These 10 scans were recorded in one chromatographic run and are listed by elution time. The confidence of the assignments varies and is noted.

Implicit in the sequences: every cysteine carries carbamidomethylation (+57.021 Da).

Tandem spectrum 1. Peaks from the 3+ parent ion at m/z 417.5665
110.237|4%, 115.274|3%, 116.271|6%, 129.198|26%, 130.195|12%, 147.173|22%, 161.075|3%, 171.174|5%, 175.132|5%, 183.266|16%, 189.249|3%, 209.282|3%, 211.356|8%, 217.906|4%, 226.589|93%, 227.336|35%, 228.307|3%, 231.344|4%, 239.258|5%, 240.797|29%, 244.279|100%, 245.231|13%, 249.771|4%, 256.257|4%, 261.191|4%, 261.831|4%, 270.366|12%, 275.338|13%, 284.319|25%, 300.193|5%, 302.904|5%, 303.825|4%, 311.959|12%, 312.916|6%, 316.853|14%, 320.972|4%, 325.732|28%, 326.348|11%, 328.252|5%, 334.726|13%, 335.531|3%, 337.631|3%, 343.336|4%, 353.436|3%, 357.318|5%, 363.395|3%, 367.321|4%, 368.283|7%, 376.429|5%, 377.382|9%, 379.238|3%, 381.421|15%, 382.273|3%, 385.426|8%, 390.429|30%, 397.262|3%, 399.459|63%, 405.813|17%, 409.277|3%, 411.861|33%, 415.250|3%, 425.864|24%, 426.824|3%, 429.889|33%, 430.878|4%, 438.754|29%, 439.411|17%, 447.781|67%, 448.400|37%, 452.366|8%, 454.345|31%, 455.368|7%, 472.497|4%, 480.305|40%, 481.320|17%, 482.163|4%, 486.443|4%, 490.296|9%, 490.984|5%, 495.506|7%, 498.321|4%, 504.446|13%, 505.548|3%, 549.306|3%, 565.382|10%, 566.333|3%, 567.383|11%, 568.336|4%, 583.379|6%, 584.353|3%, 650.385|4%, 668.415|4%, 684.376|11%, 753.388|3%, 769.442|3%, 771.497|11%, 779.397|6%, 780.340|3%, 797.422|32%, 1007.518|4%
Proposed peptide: VRSHSTEPLPK
Confidence in the match: 0.60
Ions assigned:
* 1007.518 = b9

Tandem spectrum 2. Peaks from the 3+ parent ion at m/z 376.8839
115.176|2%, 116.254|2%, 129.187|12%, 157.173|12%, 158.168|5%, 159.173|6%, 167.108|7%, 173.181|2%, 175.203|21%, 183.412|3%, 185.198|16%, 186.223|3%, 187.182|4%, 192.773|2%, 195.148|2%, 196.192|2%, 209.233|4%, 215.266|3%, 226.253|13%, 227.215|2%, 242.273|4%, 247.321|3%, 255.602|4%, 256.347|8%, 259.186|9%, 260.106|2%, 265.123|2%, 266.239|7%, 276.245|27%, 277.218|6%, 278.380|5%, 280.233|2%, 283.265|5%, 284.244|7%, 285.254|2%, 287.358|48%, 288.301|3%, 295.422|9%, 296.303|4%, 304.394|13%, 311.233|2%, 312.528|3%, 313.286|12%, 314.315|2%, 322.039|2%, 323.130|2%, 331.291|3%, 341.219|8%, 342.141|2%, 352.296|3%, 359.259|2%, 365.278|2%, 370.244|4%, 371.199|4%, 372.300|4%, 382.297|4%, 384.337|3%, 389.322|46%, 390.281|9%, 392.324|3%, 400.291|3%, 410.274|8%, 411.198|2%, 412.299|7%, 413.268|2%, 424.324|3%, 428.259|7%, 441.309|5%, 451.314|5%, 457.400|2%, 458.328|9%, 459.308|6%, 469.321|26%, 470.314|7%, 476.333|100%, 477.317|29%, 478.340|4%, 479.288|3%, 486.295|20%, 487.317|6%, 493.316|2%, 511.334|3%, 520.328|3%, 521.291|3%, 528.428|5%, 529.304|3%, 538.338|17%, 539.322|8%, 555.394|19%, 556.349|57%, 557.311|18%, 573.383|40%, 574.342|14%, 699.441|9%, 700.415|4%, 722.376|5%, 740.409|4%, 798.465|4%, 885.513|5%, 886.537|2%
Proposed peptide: KPSVGSPSLTR
Confidence in the match: 0.60
Ions assigned:
* 722.376 = b8-H2O

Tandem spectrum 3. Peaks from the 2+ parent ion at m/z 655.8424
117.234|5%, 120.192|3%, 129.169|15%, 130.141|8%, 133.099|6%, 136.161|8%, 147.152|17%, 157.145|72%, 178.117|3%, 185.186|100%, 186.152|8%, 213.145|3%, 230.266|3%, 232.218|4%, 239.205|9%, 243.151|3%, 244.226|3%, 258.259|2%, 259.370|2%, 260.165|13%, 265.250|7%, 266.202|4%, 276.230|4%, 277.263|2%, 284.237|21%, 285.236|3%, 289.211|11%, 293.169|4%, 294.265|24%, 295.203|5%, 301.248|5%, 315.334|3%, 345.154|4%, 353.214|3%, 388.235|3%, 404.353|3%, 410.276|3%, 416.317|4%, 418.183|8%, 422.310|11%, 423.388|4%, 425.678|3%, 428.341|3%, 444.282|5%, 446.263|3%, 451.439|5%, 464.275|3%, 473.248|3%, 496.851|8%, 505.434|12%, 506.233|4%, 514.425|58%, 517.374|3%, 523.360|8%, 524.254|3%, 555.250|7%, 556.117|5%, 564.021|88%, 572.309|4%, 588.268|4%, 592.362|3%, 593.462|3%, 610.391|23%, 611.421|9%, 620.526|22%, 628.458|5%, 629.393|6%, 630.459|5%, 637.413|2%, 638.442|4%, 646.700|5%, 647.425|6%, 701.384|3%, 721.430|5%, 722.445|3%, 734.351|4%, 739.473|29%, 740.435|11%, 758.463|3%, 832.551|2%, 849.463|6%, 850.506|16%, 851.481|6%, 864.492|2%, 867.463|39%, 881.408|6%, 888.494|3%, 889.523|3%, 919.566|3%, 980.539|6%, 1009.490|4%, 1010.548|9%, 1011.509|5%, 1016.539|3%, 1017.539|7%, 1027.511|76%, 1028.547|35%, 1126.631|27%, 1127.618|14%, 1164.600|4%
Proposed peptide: ALVCQESTKFK
Confidence in the match: 0.60
Ions assigned:
* 555.250 = b5-NH3
* 849.463 = y7-H2O
* 867.463 = y7
* 1009.490 = y8-H2O

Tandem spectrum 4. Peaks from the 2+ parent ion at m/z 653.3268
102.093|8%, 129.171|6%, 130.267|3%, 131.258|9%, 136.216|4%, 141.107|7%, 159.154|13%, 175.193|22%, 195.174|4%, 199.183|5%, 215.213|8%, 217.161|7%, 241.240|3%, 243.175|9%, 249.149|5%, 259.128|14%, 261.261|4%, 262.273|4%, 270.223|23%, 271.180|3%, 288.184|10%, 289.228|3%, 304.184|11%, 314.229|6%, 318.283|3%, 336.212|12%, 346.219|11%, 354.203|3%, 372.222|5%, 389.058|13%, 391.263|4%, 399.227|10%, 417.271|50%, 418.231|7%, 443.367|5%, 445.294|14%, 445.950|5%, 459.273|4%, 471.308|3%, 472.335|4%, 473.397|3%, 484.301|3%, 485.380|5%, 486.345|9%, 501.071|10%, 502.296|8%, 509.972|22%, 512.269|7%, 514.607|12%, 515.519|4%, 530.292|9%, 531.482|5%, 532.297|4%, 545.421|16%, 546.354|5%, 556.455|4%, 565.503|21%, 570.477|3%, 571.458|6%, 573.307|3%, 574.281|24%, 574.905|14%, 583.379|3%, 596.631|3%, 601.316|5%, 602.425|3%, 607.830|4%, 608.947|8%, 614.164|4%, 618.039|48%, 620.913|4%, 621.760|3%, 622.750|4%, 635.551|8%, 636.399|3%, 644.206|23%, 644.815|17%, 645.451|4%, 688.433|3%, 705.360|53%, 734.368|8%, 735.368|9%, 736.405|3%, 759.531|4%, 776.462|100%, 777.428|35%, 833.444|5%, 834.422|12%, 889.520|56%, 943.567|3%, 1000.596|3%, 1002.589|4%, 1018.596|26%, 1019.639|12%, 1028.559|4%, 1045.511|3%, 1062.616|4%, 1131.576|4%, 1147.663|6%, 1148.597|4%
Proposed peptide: ASEELACKLER
Confidence in the match: 0.60
Ions assigned:
* 399.227 = y3-H2O
* 574.281 = y9^2
* 644.815 = parent-NH3^2
* 705.360 = y5

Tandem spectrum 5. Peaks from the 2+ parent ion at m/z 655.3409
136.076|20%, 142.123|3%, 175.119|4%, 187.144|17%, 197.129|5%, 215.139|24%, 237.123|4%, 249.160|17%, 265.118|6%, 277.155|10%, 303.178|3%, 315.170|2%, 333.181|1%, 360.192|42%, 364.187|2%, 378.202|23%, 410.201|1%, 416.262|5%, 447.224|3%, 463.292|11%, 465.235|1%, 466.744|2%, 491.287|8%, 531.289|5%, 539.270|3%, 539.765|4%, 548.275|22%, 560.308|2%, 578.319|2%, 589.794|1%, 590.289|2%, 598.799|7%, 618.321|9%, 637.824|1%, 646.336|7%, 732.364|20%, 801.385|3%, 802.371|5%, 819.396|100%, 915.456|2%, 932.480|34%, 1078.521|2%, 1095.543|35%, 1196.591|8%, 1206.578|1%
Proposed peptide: ITYISNSDLQR
Confidence in the match: 0.99
Ions assigned:
* 136.076 = imm(Y)
* 175.119 = y1
* 187.144 = a2
* 197.129 = b2-H2O
* 215.139 = b2
* 237.123 = int(TY-CO)
* 249.160 = int(YI-CO)
* 265.118 = int(TY)
* 277.155 = int(YI)
* 303.178 = y2
* 360.192 = b3-H2O
* 364.187 = int(YIS)
* 378.202 = b3
* 410.201 = y7^2
* 416.262 = y3
* 463.292 = a4
* 465.235 = int(TYIS)
* 466.744 = y8^2
* 491.287 = b4
* 531.289 = y4
* 539.270 = y9-H2O^2
* 539.765 = y9-NH3^2
* 548.275 = y9^2
* 560.308 = b5-H2O
* 578.319 = b5
* 589.794 = y10-H2O^2
* 590.289 = y10-NH3^2
* 598.799 = y10^2
* 618.321 = y5
* 646.336 = parent-H2O^2
* 732.364 = y6
* 801.385 = y7-H2O
* 802.371 = y7-NH3
* 819.396 = y7
* 915.456 = y8-NH3
* 932.480 = y8
* 1078.521 = y9-NH3
* 1095.543 = y9
* 1196.591 = y10

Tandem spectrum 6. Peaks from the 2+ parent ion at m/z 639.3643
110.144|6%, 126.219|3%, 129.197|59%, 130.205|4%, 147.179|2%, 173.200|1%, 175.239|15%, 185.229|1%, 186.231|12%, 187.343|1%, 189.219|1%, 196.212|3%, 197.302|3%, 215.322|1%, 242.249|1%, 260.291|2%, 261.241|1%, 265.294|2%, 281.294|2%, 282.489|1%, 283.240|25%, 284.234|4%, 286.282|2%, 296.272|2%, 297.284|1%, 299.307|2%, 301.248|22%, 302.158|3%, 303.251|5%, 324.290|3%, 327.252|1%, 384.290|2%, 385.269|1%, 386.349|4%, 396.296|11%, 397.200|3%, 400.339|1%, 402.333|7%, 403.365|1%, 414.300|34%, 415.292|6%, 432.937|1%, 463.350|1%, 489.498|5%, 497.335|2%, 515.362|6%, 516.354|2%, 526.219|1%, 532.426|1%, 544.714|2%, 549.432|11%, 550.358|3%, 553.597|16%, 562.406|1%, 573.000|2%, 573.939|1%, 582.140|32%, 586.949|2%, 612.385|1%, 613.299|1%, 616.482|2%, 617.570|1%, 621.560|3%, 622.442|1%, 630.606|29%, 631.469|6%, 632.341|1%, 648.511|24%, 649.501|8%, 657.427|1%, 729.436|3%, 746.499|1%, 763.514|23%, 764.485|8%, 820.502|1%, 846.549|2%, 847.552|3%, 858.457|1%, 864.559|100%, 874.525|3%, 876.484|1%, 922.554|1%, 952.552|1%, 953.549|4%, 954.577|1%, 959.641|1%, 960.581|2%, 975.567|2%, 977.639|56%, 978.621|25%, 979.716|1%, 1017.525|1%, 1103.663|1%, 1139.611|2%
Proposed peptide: DGKITDVFVKR
Confidence in the match: 0.60
Ions assigned: nothing assigned

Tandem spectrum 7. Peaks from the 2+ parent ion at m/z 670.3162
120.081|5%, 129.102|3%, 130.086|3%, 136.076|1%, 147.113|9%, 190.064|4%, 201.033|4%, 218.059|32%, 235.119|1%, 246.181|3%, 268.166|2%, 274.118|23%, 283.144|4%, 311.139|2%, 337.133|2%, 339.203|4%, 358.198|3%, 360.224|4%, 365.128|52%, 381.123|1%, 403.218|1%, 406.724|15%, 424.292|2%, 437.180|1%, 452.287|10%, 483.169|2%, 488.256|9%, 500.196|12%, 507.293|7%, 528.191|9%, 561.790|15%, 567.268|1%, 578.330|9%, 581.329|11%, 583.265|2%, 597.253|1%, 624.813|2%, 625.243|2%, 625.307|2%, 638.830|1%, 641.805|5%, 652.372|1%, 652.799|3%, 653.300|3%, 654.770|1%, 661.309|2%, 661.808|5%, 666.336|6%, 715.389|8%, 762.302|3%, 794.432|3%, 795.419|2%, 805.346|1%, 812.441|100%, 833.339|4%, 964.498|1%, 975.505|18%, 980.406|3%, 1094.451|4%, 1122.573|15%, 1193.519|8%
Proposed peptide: GCFYPHAFNVK
Confidence in the match: 0.99
Ions assigned:
* 120.081 = imm(F)
* 129.102 = y1-H2O
* 130.086 = y1-NH3
* 136.076 = imm(Y)
* 147.113 = y1
* 190.064 = a2
* 218.059 = b2
* 235.119 = int(PH)
* 246.181 = y2
* 283.144 = int(FY-CO)
* 311.139 = int(FY)
* 337.133 = a3
* 358.198 = y6^2
* 360.224 = y3
* 365.128 = b3
* 406.724 = y7^2
* 488.256 = y8^2
* 500.196 = a4
* 507.293 = y4
* 528.191 = b4
* 561.790 = y9^2
* 567.268 = int(PHAFN)
* 578.330 = y5
* 597.253 = a5
* 625.243 = b5
* 641.805 = y10^2
* 661.309 = parent-H2O^2
* 661.808 = parent-NH3^2
* 666.336 = int(PHAFNV)
* 715.389 = y6
* 762.302 = b6
* 795.419 = y7-NH3
* 805.346 = a7
* 812.441 = y7
* 833.339 = b7
* 975.505 = y8
* 980.406 = b8
* 1094.451 = b9
* 1122.573 = y9
* 1193.519 = b10

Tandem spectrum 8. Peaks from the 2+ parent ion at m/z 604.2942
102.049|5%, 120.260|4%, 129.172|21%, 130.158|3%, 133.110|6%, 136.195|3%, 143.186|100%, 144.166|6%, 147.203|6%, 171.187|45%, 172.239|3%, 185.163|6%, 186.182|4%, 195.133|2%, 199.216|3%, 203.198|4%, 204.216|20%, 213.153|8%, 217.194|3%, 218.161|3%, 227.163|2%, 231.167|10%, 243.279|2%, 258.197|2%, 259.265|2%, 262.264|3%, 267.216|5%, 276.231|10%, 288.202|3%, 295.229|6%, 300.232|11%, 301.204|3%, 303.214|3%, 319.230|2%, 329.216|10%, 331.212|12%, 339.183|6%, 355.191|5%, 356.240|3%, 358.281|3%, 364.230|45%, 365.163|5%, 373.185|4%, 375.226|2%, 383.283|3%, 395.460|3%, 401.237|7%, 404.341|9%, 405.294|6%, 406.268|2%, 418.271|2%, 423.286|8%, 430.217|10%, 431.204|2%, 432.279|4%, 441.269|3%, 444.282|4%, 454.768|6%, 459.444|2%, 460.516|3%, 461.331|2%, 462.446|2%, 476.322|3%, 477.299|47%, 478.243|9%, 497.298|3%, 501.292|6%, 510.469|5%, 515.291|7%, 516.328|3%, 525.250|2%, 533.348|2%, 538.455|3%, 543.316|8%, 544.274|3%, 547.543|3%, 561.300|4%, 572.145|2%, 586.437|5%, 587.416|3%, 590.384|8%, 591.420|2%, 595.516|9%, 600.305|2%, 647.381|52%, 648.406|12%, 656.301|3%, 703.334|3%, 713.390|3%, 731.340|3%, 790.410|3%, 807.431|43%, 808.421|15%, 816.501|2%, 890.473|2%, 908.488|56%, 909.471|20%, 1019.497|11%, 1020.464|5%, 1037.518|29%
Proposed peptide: GIETCGILCGK
Confidence in the match: 0.60
Ions assigned:
* 731.340 = b7
* 1020.464 = y9-NH3

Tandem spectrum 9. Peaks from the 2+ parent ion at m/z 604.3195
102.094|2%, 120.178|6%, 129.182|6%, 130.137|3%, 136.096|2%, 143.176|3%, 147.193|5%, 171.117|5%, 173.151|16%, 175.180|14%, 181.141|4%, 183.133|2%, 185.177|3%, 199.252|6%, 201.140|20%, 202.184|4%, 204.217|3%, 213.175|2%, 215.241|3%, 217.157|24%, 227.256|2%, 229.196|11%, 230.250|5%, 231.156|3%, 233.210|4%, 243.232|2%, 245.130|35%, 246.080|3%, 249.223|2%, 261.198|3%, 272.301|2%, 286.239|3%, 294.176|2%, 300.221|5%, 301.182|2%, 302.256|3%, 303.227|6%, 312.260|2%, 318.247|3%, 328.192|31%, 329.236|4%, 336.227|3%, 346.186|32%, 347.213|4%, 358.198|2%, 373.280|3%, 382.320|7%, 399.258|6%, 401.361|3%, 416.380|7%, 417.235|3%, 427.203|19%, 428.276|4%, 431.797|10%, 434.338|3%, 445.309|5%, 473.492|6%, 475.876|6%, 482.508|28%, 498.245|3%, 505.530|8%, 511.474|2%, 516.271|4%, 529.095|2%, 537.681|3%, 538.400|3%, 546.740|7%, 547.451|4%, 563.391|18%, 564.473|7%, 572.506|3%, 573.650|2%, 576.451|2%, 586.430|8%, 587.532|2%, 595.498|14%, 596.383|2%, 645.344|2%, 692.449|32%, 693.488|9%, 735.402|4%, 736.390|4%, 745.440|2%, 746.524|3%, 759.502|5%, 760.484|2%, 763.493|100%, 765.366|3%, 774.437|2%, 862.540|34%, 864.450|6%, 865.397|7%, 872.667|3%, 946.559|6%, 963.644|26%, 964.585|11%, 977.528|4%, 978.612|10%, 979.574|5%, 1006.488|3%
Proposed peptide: DETVAEFIKR
Confidence in the match: 0.60
Ions assigned:
* 745.440 = y6-H2O

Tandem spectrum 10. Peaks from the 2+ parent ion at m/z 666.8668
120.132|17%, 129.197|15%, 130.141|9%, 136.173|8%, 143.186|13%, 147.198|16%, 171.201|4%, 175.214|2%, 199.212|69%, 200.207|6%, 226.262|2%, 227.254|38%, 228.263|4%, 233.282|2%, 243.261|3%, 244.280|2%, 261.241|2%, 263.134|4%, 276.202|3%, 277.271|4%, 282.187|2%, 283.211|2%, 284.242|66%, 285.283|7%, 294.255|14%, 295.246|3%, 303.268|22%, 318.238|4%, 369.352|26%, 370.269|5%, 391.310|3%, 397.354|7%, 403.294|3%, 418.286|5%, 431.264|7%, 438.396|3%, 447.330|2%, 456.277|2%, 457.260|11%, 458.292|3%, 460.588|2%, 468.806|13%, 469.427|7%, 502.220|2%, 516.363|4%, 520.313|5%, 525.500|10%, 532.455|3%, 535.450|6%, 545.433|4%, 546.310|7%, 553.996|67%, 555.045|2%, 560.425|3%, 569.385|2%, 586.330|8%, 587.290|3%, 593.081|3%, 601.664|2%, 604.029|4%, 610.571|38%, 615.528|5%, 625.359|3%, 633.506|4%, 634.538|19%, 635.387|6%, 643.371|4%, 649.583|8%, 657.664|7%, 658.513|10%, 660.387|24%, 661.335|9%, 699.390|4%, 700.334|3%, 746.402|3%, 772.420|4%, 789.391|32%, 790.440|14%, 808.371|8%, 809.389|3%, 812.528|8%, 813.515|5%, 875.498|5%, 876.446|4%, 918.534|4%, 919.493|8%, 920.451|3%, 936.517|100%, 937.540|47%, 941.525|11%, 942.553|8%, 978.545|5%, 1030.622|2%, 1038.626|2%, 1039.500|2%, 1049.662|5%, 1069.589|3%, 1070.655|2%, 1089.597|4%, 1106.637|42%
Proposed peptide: LLGIFENQDRK
Confidence in the match: 0.60
Ions assigned:
* 546.310 = y4
* 789.391 = y6

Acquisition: The sample: run type: standard. The fragments were produced by HCD. Sample: chemically synthesised peptides.